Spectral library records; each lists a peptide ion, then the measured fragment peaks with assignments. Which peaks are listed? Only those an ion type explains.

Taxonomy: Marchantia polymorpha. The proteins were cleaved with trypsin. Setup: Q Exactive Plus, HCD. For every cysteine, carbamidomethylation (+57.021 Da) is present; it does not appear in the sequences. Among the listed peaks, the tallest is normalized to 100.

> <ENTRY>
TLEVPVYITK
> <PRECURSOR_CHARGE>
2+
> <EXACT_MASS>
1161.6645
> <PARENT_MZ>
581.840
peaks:
102.055 / 2% immonium E
129.102 / 3% y1-H2O
130.086 / 1% y1-NH3
136.075 / 3% immonium Y
147.113 / 2% y1
187.144 / 100% a2
197.128 / 6% b2-H2O
201.123 / 4% internal EV-CO
215.139 / 43% b2
229.117 / 3% internal EV
243.133 / 5% internal LE
248.160 / 5% y2
316.189 / 1% a3
326.170 / 2% b3-H2O
344.181 / 27% b3
360.191 / 15% internal PVY
360.717 / 6% y6++
361.244 / 5% y3
415.255 / 1% a4
425.240 / 2% b4-H2O
443.249 / 2% b4
459.259 / 1% internal VPVY
473.275 / 7% internal PVYI
524.307 / 8% y4
574.322 / 4% internal PVYIT
623.376 / 2% y5
720.427 / 50% y6
802.438 / 1% b7
819.496 / 13% y7
930.526 / 4% y8-H2O
948.538 / 28% y8
Certainty: 99%

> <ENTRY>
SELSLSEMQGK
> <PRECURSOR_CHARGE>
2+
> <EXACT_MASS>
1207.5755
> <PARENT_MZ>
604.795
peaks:
101.071 / 4% immonium Q
102.056 / 6% immonium E
129.102 / 15% y1-H2O
130.086 / 7% y1-NH3
147.112 / 16% y1
173.128 / 10% internal LS-CO
183.112 / 5% internal LS-H2O
189.087 / 52% a2
201.123 / 15% internal LS
204.134 / 17% y2
217.081 / 100% b2
260.106 / 5% internal MQ
315.166 / 8% y3-NH3
330.166 / 16% b3
332.190 / 10% y3
399.186 / 19% b4-H2O
417.194 / 9% b4
463.232 / 16% y4
592.274 / 10% y5
679.306 / 44% y6
792.391 / 27% y7
879.423 / 57% y8
992.508 / 31% y9
Certainty: 99%

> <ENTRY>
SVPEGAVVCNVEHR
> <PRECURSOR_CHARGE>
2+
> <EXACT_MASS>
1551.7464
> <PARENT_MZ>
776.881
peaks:
159.113 / 11% a2
175.119 / 7% y1
187.108 / 3% b2
199.108 / 3% internal PE-CO
227.101 / 12% internal PE
284.123 / 7% internal PEG
312.178 / 4% y2
355.159 / 7% internal PEGA
441.221 / 5% y3
454.226 / 12% internal PEGAV
553.299 / 4% internal PEGAVV
570.783 / 13% y10++
654.328 / 5% y5
674.824 / 3% y12-H2O++
675.325 / 4% y12-NH3++
683.828 / 100% y12++
814.359 / 11% y6
913.423 / 20% y7
1012.498 / 13% y8
1083.515 / 5% y9
1140.544 / 11% y10
1269.612 / 5% y11
Certainty: 99%